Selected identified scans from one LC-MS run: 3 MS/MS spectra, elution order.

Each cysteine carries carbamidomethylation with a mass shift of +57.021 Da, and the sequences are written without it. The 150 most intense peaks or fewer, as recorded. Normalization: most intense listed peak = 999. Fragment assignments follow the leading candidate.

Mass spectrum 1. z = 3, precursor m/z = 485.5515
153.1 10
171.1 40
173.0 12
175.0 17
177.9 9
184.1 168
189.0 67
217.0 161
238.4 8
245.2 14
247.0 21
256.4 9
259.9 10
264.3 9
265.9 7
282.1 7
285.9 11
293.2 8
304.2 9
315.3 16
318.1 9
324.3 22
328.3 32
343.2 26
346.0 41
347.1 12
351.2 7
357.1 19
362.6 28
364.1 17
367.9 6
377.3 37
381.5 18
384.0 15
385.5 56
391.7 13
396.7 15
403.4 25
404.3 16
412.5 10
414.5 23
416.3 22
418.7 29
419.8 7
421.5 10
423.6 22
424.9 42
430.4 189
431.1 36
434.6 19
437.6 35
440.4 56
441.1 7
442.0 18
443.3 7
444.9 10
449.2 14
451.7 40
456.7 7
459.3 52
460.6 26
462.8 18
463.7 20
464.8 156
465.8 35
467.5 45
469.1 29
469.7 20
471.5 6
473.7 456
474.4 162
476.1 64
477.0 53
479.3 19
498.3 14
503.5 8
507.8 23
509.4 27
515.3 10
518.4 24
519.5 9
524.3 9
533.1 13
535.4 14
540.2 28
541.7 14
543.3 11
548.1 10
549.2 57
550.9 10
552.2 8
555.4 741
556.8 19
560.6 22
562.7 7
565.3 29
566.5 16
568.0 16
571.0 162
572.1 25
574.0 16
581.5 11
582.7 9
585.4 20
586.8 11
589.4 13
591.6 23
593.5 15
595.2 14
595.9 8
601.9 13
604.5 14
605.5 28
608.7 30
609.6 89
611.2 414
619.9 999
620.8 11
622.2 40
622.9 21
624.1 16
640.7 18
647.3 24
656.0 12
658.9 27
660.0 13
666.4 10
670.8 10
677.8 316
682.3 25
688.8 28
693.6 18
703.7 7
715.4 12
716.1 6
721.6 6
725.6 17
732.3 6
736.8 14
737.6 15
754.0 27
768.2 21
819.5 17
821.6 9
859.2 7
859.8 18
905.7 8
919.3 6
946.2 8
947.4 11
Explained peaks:
  189.0 a2
  217.0 b2
  430.4 y7 2+
  464.8 y8-H2O 2+
  473.7 y8 2+
  518.4 y4
  519.5 y4 M+1
  555.4 y9 2+
  619.9 y10 2+
  647.3 y5
  677.8 y11 2+
Top hit: TDEYSPDENTKR, secure, 99%
Mods: none; Measured neutral mass: 1453.633 Da; Stretches of unproven order: P6-D7, N9-R12

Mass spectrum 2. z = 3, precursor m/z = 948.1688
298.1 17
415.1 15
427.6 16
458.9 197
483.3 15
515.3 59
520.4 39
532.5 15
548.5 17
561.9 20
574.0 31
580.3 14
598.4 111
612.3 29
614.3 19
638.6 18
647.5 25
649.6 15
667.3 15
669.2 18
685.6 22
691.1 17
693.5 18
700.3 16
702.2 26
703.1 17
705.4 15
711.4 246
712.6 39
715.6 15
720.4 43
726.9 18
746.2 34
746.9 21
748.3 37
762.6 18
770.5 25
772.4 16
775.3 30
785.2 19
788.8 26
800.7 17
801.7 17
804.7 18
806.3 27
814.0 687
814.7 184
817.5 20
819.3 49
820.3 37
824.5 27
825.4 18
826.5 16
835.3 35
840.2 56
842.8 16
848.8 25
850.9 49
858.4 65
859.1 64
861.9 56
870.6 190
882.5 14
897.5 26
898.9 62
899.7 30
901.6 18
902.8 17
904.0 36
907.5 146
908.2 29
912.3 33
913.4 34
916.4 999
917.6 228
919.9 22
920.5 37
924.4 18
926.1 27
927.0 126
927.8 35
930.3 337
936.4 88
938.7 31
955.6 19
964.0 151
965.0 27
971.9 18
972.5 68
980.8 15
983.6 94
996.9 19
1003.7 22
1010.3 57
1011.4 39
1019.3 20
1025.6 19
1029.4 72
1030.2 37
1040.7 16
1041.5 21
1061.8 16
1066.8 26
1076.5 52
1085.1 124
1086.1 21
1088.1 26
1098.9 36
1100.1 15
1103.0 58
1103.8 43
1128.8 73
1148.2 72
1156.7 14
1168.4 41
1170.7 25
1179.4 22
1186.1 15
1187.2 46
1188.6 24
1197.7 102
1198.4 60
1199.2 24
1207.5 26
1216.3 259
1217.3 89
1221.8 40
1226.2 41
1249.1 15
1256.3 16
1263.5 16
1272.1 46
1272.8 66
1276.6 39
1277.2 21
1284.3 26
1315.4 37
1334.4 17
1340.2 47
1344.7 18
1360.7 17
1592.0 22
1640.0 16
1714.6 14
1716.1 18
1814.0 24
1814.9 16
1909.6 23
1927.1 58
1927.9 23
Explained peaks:
  458.9 y9 2+
  814.0 y16 2+
  814.7 y23 3+
  819.3 y8
  870.6 y17 2+
  907.5 b17 2+
  916.4 y9
  927.0 y18 2+
  964.0 b18 2+
  983.6 y19 2+
  1029.4 y10
  1030.2 y10 M+1
  1216.3 b11
  1217.3 b11 M+1
  1221.8 y23 2+
  1272.1 y24 2+
  1284.3 b25 2+
  1814.0 b17
  1814.9 b17 M+1
  1927.1 b18
Top hit: EGITFDDVLLIPGKSEVLPGDVNTGTR, secure, 99%
Mods: none; Protein match: Inosine-5'-monophosphate dehydrogenase (guaB, A0A5D0WJG9); Measured neutral mass: 2841.485 Da; Stretches of unproven order: E1-I3, F5-V8, P12-V17, G20-G25, T26-R27

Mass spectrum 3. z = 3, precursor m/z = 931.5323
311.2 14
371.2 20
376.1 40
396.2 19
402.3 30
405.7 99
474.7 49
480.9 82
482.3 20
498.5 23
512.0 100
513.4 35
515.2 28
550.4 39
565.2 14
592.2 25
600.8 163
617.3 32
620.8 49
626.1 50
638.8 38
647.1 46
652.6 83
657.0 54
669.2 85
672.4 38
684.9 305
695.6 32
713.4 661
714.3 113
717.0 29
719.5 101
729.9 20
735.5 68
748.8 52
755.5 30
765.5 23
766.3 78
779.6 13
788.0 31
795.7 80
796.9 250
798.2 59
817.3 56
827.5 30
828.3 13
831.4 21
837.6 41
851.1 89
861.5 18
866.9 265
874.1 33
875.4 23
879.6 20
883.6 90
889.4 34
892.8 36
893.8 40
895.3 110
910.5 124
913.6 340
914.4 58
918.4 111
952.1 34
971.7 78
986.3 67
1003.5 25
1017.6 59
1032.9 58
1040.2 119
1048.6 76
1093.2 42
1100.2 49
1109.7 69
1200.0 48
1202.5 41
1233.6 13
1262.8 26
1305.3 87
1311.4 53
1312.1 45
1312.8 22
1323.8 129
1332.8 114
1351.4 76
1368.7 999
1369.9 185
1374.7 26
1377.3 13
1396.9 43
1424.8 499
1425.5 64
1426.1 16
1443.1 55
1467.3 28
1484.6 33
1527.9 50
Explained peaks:
  371.2 y3-H2O
  600.8 y10 2+
  617.3 y5
  684.9 y12 2+
  713.4 b14 2+
  796.9 b16 2+
  910.5 b18 2+
  1040.2 b20 2+
  1323.8 b25 2+
  1368.7 y12
  1424.8 b14
Top hit: LIARPDIISFAGGLPAPELFPVEELK, probable, 90%
Mods: none; Protein match: 2-aminoadipate transaminase (lysN_2, A0A136WIH9); Measured neutral mass: 2791.575 Da; Stretches of unproven order: L1-L14, P15-A16, P17-E18, L19-F20, V22-L25

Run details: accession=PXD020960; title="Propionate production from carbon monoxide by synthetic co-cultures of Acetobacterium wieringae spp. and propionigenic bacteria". Species listed for the study: Acetobacterium wieringae and Anaerotignum neopropionicum DSM 3847. Cell pellets lysed in SDS buffer with sonication; 60 µg protein run shortly on SDS-PAGE, lane cut into four slices, reduced, alkylated, in-gel trypsin digested, C18 cleanup; nanoLC C18 reversed phase, LTQ-Orbitrap XL positive mode, data-dependent CID MS/MS, label-free quantitation. Sample details: strain: Acetobacterium wieringae strain JM + Anaerotignum neopropionicum DSM 3847; material: cell pellet; treatment: carbon monoxide with 20 mM acetate; medium: basal medium with 1 mM formate, 0.1 g/L yeast extract, 20 mM acetate, CO/N2/CO2 (50:30:20) headspace; time: day 15; extract: SDS lysate, in-gel trypsin digest; fraction: gel slice 2. Proteolysis: trypsin. Precursors were fragmented using CID. Low-resolution MS/MS; allow 0.5 m/z on fragment masses.